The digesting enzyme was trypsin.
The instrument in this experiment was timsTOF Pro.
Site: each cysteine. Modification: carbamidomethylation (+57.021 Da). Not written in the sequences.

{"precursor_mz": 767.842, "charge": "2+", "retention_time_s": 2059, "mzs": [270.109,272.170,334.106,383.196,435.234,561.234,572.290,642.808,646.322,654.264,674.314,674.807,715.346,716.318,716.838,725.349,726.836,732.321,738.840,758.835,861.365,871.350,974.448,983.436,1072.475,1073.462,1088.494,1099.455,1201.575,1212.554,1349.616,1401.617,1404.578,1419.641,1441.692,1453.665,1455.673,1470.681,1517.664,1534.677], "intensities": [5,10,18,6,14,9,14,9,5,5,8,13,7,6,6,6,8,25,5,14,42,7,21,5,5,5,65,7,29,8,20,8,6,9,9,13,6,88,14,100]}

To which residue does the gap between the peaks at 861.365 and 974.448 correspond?
Gap of 113.083 observed, consistent with residue mass 113.084 for leucine or isoleucine (L/I).

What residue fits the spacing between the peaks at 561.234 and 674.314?
Peak-to-peak difference 113.080; matches leucine or isoleucine (L/I), residue mass 113.084.

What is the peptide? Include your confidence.
#1 DAM(+15.99)INIECHYPR [secure]

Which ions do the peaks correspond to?
270.109	b3-CH4SO
272.170	y2
334.106	b3
435.234	y3
561.234	b5
572.290	y4
642.808	y10-CH4SO 2+
646.322	a6
674.314	b6
674.807	y10 2+
732.321	y5
758.835	precursor-H2O 2+
861.365	y6
974.448	y7
1088.494	y8
1201.575	y9
1401.617	y11-H2O
1419.641	y11
1534.677	precursor

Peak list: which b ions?
b3, b5 and b6.

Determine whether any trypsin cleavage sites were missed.
It has none.